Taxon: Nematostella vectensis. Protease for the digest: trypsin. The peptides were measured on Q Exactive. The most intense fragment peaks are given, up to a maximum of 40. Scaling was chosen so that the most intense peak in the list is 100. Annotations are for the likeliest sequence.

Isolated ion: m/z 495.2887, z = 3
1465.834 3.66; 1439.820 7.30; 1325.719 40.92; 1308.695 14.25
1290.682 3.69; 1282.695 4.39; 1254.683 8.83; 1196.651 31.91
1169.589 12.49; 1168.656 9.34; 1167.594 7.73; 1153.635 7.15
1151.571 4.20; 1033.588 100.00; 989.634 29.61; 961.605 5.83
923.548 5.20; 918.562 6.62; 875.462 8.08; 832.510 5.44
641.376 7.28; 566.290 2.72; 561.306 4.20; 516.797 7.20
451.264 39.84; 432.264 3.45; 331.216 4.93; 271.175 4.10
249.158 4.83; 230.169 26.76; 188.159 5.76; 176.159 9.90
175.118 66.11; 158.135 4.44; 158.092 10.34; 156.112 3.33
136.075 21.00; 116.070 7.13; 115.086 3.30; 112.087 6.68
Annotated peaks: y1 175.118, y3 451.264, y4 566.290, y5 923.548, y7 1153.635, b1 331.216, b2 432.264, b3 561.306, b4 918.562, b5 1033.588, b6 1196.651, y1-NH3 158.092, y2-NH3 271.175, a6 1168.656, Imm-R-NH3 112.087, Imm-Y 136.075, cleaved tag 230.169
Best hit: [TMT6plex]-TTEK[TMT6plex]DYIR
Assignment confidence: 99%
Mods: a TMT 6/10/11-plex tag on the N-terminus and a TMT 6/10/11-plex tag on K4
Intensity explained: 63%
Bonds covered: 7 of 7
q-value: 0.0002
Protein's organism: Nematostella vectensis
Observed mass: 1482.844 Da
Order not fixed by the main ion series: none